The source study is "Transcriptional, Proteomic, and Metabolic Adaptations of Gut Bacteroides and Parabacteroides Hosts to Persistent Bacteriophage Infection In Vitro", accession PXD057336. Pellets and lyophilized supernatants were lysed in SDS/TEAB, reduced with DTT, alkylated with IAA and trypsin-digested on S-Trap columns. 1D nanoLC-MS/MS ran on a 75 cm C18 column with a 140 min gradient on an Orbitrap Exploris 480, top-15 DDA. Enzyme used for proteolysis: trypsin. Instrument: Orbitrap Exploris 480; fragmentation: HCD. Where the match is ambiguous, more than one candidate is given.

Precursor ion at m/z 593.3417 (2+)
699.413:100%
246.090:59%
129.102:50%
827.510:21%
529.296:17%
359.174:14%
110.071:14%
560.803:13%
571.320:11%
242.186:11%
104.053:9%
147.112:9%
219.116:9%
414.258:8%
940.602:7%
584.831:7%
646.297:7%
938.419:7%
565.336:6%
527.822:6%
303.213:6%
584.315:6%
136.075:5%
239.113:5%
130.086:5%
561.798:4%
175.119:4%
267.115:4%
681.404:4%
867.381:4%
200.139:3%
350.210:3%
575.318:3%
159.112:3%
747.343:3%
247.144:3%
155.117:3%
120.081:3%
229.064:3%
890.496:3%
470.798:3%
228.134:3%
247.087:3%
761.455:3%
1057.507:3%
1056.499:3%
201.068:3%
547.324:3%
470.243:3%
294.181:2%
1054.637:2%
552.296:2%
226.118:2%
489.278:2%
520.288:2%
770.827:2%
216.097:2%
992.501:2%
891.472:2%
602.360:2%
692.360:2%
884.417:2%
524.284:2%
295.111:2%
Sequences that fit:
1) MNIINSPIRK (very high)
Mods: none; Molecular formula: C51H92N16O14S; Mass error: -0.9 ppm; Protein's organism: Parabacteroides distasonis; Precursor neutral mass: 1184.669 Da; Order taken from the database: I4-I8
Identified fragments:
| m/z | ion |
|---|---|
| 104.053 | immonium M |
| 129.102 | y1-H2O |
| 130.086 | y1-NH3 |
| 147.112 | y1 |
| 229.064 | b2-NH3 |
| 246.090 | b2 |
| 303.213 | y2 |
| 359.174 | b3 |
| 414.258 | y7(2+) |
| 470.798 | y8(2+) |
| 520.288 | b9(2+) |
| 527.822 | y9(2+) |
| 584.831 | parent-NH3(2+) |
| 827.510 | y7 |
| 1054.637 | y9 |